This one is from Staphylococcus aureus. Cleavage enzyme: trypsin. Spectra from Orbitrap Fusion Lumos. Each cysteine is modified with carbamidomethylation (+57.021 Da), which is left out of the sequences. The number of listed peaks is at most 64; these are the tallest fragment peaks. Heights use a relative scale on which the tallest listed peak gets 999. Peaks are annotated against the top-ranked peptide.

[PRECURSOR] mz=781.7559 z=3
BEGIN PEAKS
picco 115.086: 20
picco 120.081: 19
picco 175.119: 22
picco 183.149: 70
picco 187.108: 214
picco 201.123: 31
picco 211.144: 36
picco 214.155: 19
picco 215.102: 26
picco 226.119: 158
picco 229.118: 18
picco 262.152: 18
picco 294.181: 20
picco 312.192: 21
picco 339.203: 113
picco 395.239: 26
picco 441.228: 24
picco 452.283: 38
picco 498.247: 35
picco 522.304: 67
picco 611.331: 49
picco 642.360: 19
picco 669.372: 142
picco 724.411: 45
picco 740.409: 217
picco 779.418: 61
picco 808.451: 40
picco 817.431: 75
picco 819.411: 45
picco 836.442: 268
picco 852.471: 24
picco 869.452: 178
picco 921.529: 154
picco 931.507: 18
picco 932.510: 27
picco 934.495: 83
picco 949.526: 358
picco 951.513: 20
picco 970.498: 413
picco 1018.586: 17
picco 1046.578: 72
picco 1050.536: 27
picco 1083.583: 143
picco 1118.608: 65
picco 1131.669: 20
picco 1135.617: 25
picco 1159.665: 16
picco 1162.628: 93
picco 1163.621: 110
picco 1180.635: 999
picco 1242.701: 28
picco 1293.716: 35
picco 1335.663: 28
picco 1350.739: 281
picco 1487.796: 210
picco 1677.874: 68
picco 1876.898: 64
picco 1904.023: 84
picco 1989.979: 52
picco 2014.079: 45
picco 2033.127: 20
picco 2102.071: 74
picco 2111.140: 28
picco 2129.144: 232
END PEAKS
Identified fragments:
immonium F	120.081
y1	175.119
internal-LP-CO	183.149
a2	187.108
internal-LP	211.144
b2	215.102
internal-PQ	226.119
y2	262.152
internal-PLT-H2O	294.181
internal-PLT	312.192
internal-PQI	339.203
internal-PQII	452.283
internal-IW(kyn)HG	498.247
y4	522.304
internal-PQIIW(kyn)	642.360
y5	669.372
y6	740.409
internal-PQIIW(kyn)H	779.418
y7	869.452
y8	970.498
b9	1050.536
y9	1083.583
y10-H2O	1162.628
b10	1163.621
y10	1180.635
y11	1293.716
y12	1350.739
y13	1487.796
y14	1677.874
y16	1904.023
y17-H2O	2014.079
y18-H2O	2111.140
y18	2129.144
Best candidate: DVPQIIW(kyn)HGLPLTEAFLFSR 90%
Theoretical neutral mass: 2342.2423 Da
Mass error: +1.5 ppm
Matched intensity: 70%
Protein: Pyruvate dehydrogenase E1 component subunit alpha (pdhA, P60089)
Protein positions: 106-125
Measured neutral mass: 2342.246 Da